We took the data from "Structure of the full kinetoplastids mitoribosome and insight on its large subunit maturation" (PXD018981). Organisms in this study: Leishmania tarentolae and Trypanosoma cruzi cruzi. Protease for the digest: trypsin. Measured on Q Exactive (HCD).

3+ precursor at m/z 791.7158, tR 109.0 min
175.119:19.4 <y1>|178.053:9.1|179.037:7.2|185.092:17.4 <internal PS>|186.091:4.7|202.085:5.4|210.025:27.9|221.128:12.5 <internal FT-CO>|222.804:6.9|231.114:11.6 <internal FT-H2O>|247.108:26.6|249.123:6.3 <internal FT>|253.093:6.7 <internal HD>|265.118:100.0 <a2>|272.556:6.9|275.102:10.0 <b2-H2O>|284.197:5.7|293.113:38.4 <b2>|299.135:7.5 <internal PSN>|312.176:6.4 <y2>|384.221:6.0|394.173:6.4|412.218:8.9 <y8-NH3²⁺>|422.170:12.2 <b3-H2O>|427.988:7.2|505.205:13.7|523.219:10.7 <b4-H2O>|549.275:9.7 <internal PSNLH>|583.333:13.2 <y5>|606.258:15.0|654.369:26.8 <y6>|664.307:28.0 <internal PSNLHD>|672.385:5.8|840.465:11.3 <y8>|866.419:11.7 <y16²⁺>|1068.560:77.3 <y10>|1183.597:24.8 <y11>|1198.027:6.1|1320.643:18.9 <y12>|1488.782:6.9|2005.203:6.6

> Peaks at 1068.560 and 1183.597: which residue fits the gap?
The spacing comes out at 115.037. That corresponds to aspartate (D), residue mass 115.027.

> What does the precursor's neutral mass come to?
2372.126 Da, found by subtracting 1.00728 from the m/z and multiplying the difference by 3.

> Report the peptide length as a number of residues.
Length: 21 residues.

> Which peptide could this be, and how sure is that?
EYFTTPSNLHDPMSVATGLHR
Reliability: firm
Alternative assignments: none

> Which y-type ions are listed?
y1, y2, y5, y6, y8, y10, y11, y12 and y16.

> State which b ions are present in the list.
b2.

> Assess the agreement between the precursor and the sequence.
Calculated m/z 791.7146 implies an error of +1.5 ppm.

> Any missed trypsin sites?
Missed cleavages: none.